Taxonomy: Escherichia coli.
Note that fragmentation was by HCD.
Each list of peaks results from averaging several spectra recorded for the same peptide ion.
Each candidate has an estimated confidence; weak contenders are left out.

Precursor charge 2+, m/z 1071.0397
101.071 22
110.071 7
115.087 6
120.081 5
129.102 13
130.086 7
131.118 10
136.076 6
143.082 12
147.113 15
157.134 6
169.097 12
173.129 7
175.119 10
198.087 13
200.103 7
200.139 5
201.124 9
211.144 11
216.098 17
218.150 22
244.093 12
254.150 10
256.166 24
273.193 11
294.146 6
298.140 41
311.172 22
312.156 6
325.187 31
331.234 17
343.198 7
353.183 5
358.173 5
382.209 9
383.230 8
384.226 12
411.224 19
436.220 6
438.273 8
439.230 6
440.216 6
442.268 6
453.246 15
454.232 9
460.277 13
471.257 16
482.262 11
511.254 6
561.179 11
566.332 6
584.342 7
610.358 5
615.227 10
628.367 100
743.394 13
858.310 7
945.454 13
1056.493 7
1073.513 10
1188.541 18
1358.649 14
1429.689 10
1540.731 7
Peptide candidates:
1. AALQSLQAGLN(deam)QSDDPAEIAK (0.99)
Monoisotopic mass: 2140.0648 Da
Share of listed intensity explained: 69%
Protein's organism: Escherichia coli
Residues the ladder does not order: G9-L10, S13-D14, P16-A17
Peak labels: y1 at 147.113; y2 at 218.150; y3 at 331.234; y4 at 460.277; y6 at 628.367; y7 at 743.394; y9 at 945.454; y10 at 1073.513; y11 at 1188.541; y13 at 1358.649; y14 at 1429.689; b2 at 143.082; b3 at 256.166; b4 at 384.226; b5 at 471.257; b6 at 584.342; y1-H2O at 129.102; y1-NH3 at 130.086; y2-H2O at 200.139; y2-NH3 at 201.124; y4-H2O at 442.268; y6-H2O at 610.358; y10-NH3 at 1056.493; b5-H2O at 453.246; b5-NH3 at 454.232; b6-H2O at 566.332; a2 at 115.087; int PA at 169.097; int QS-H2O at 198.087; int QA at 200.103; int QS at 216.098; int N(deam)Q at 244.093; int PAE at 298.140; int PAEI at 411.224; int PAEIA at 482.262; immonium Q at 101.071